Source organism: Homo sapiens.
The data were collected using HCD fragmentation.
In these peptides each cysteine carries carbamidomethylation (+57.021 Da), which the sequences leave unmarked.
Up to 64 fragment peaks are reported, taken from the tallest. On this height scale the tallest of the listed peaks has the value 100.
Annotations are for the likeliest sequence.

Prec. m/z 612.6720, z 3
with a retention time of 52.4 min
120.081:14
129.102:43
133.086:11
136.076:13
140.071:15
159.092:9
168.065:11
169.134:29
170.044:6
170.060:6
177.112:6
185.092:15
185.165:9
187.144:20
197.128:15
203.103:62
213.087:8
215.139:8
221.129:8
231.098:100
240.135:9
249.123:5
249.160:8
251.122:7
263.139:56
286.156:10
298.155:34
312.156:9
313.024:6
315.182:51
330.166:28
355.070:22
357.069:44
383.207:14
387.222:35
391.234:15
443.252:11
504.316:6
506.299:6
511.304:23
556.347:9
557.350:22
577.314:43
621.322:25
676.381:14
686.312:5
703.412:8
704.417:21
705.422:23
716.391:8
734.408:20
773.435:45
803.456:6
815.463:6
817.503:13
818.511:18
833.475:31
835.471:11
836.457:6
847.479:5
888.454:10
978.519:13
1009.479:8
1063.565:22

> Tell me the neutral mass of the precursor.
From (m/z − 1.00728) × 3 we get 1834.994 Da.

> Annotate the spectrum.
b2 = 231.098, a2 = 203.103, y2 = 263.139, int(WK) = 315.182, y6 = 773.435, y4 = 577.314, y6^2+ = 387.222, int(PV-CO) = 169.134, b3 = 330.166, int(PVWK) = 511.304, b9 = 1063.565, b6 = 734.408, int(TL-CO) = 187.144, int(PV) = 197.128, y3 = 391.234, int(PVW) = 383.207, imm F = 120.081, y5 = 676.381, imm Y = 136.076, b4 = 443.252, int(VW) = 286.156, y7 = 888.454, b3-H2O = 312.156, imm W = 159.092, int(TL) = 215.139, b2-H2O = 213.087, b6-H2O = 716.391, y13^2+ = 803.456, int(IKYT) = 506.299, int(VIKY) = 504.316

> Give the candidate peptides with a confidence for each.
TEVIKYTLDPVWKPF
Confidence: almost certain, 99%
Other possibilities: -

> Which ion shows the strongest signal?
The ion at m/z 231.098 is b2, corresponding to the first 2 residues (TE), charge 1+.

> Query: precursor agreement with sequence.
The error is +3.9 ppm relative to the theoretical m/z of 612.6696.